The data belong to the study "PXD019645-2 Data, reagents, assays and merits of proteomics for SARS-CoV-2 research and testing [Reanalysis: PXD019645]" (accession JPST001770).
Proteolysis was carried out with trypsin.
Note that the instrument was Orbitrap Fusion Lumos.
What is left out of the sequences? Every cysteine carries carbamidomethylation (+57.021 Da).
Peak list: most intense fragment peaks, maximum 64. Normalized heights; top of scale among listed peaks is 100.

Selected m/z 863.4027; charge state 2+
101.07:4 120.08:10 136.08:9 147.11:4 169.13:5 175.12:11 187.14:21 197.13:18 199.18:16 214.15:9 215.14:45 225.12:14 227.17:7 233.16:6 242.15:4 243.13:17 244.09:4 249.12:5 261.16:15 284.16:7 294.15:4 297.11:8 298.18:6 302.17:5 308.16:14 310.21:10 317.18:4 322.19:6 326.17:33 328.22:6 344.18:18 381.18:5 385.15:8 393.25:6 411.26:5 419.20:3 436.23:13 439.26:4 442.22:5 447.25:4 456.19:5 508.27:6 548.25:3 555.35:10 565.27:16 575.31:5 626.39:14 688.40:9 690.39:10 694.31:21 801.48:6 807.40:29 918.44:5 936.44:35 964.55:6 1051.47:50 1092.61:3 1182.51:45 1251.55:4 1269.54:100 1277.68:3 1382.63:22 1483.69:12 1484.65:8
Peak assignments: 120.08: imm. F, 175.12: y1, 215.14: a2, 225.12: b2-H2O, 243.13: b2, 244.09: int(EN), 284.16: int(TLS-H2O), 302.17: int(TLS), 310.21: int(LTL-H2O), 322.19: y2, 326.17: b3-H2O, 328.22: int(LTL), 344.18: b3, 419.20: y3-NH3, 436.23: y3, 439.26: b4-H2O, 548.25: y4-NH3, 565.27: y4, 694.31: y5, 807.40: y6, 918.44: y7-H2O, 936.44: y7, 1051.47: y8, 1182.51: y9, 1269.54: y10, 1382.63: y11
Likeliest peptide: ELTLSMDELEENFR, 99%
Elemental formula: C73H116N18O28S
Monoisotopic mass: 1724.7927 Da
Error: -1.1 ppm
Cleavages seen: 12 of 13
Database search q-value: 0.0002
Measured neutral mass: 1724.791 Da
Residues the ladder does not order: E1-L2